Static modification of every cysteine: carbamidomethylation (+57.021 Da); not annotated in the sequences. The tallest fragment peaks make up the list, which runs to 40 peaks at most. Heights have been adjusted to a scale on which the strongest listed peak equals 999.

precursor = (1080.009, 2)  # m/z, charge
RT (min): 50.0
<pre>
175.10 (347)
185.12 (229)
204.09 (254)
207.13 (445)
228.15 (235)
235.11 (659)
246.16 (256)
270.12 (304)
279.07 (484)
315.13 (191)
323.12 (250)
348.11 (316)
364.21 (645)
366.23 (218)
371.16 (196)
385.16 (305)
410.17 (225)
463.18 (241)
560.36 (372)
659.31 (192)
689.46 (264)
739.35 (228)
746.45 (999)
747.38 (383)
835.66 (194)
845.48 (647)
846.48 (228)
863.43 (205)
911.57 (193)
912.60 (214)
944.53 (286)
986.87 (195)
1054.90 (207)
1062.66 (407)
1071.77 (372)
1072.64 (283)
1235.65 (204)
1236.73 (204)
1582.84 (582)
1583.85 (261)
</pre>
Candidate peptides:
#1 SFEVNPSYYQVVGGQNADGK, probability 99%
Chemical formula: C95H139N25O33; Calculated monoisotopic mass: 2157.9967 Da; Share of listed intensity explained: 52%; Cleavages seen: 11 of 19; Protein match: Golgi/lysosome glycoprotein 1 (Tb08.26N11.310, Q581Z5)
Identified fragments:
<pre>
175.10 (347) unknown
185.12 (229) unknown
204.09 (254) y2
207.13 (445) a2
228.15 (235) unknown
235.11 (659) b2
246.16 (256) unknown
270.12 (304) unknown
279.07 (484) unknown
315.13 (191) unknown
323.12 (250) unknown
348.11 (316) unknown
364.21 (645) b3
366.23 (218) unknown
371.16 (196) unknown
385.16 (305) unknown
410.17 (225) unknown
463.18 (241) b4
560.36 (372) b5-NH3
659.31 (192) unknown
689.46 (264) y7
739.35 (228) unknown
746.45 (999) y8
747.38 (383) y8 13C
835.66 (194) unknown
845.48 (647) y9
846.48 (228) y9 13C
863.43 (205) unknown
911.57 (193) unknown
912.60 (214) unknown
944.53 (286) y10
986.87 (195) unknown
1054.90 (207) unknown
1062.66 (407) unknown
1071.77 (372) unknown
1072.64 (283) y11
1235.65 (204) y12
1236.73 (204) unknown
1582.84 (582) y15
1583.85 (261) y15 13C
</pre>

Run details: Sample species: Trypanosoma brucei. Recorded for this sample: strain: procyclic form 29-13; material: mitochondrial extract; extract: streptavidin pulldown of biotinylated proteins; genotype: RESC6-TurboID, RESC14 RNAi. Enzyme: trypsin. Fragmentation: HCD; instrument: Orbitrap Fusion Lumos. Fragment masses are of low resolution, good to about 0.5 m/z.